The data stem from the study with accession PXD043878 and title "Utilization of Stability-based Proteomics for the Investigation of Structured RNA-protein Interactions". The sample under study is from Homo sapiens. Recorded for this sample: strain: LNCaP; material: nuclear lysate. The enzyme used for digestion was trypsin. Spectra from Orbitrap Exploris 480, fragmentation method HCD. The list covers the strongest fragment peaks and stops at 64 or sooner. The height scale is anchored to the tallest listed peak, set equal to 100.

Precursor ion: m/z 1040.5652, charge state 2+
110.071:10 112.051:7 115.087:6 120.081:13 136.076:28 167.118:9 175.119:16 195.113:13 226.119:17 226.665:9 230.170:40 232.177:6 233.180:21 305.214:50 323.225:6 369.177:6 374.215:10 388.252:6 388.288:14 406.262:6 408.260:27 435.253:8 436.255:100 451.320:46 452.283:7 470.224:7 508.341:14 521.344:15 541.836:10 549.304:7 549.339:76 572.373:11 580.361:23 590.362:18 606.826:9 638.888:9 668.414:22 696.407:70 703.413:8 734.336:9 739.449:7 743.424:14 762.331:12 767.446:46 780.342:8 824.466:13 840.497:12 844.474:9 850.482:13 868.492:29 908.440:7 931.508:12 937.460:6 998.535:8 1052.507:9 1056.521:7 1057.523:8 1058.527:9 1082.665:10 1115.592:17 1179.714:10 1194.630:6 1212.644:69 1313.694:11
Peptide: [+304.2071]-MLFATPPSSTYEK[+304.2071]
Probability correct: 0.99
Monoisotopic mass: 2079.1208 Da
Precursor mass error: -2.4 ppm
Bond coverage: 11 of 12
Species: Homo sapiens
Measured neutral mass: 2079.116 Da
Fragment annotation:
120.081,imm F
136.076,imm Y
167.118,internal-PP-CO
195.113,internal-PP
305.214,cleaved tag
369.177,internal-PPSS
408.260,a1
436.255,b1
451.320,y1
470.224,internal-PPSST
521.344,a2
549.339,b2
580.361,y2
606.826,y8 2+
668.414,a3
696.407,b3
739.449,a4
743.424,y3
767.446,b4
840.497,a5
844.474,y4
850.482,b5-H2O
868.492,b5
931.508,y5
1115.592,y7
1194.630,y8-H2O
1212.644,y8
1313.694,y9